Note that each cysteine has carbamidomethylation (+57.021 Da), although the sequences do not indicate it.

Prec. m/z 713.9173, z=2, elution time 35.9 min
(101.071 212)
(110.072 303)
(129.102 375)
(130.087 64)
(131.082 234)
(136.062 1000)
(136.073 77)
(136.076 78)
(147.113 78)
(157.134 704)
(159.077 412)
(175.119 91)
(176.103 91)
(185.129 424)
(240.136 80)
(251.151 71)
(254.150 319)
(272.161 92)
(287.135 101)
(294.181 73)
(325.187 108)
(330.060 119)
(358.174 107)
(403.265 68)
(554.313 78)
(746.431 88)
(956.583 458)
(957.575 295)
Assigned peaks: {"a2": 157.134, "y8": 956.583, "b2": 185.129, "y1-18": 129.102, "b3-18": 254.150, "Q immonium": 101.071, "b4-18": 325.187, "SAQ internal": 287.135, "b3": 272.161, "y6": 746.431, "y1": 147.113, "y3": 403.265, "y1-17": 130.087}
Putative IDs:
1. AISAQPITLEQKK | almost certain, 99%
Mods: none
Precursor error: +0.6 ppm
Share of listed intensity explained: 50%
Backbone bonds with an ion: 6 of 12
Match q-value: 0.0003
Precursor neutral mass: 1425.820 Da
Stretches of unproven order: A1-I2, A4-Q5, P6-I7, T8-E10, Q11-K12

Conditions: The biological material was derived from Klebsiella pneumoniae. Digest: trypsin. What were the spectra measured on? TripleTOF 5600.